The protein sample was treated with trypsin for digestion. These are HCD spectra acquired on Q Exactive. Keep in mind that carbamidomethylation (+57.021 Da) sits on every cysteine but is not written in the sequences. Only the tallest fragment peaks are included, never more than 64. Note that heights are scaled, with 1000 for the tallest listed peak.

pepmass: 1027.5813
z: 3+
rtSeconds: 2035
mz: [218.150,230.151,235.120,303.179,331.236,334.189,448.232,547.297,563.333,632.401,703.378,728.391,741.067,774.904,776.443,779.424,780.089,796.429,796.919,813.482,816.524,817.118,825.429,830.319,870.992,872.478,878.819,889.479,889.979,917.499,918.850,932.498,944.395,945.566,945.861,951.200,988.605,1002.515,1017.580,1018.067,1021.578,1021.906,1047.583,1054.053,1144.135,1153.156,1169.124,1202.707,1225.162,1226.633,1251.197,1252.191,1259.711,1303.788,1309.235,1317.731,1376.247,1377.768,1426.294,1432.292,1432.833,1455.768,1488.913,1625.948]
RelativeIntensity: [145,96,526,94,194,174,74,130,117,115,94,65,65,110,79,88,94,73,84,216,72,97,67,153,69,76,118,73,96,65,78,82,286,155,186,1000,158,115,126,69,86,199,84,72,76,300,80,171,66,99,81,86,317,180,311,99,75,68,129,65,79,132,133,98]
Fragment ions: 218.150 y2 | 230.151 b2 | 235.120 PH internal | 331.236 y3 | 334.189 PHV internal | 448.232 PHVN internal | 547.297 PHVNV internal | 563.333 b5 | 632.401 y6 | 728.391 b14²⁺ | 776.443 b7 | 796.919 b15²⁺ | 813.482 y16²⁺ | 816.524 y8 | 825.429 b16²⁺ | 870.992 y17²⁺ | 889.479 b17²⁺ | 889.979 b17²⁺+i | 917.499 b9-NH3 | 918.850 y27³⁺ | 951.200 y28³⁺ | 988.605 y10 | 1017.580 y20²⁺ | 1021.578 prec-H2O³⁺ | 1021.906 prec-NH3³⁺ | 1047.583 b10 | 1144.135 y23-H2O²⁺ | 1153.156 y23²⁺ | 1225.162 b24²⁺ | 1251.197 y25-NH3²⁺ | 1259.711 y25²⁺ | 1303.788 y13 | 1309.235 y26²⁺ | 1377.768 y27²⁺ | 1426.294 y28²⁺ | 1432.292 b28²⁺ | 1455.768 b14 | 1488.913 y15 | 1625.948 y16
Suggested sequence: TKPHVNVGTIGHVDHGKTTLTAAITTVLAK
Probability correct: 99%
Formula: C136H230N40O41; Error: +2.5 ppm; Explained intensity: 69%; Cleavages seen: 16 of 29; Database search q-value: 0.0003; Measured neutral mass: 3079.722 Da; Residues whose order the peaks leave open: T1-K2, N6-V7, G8-I10, G11-V13, T18-L20, T21-A22, A23-I24, T25-V27, A29-K30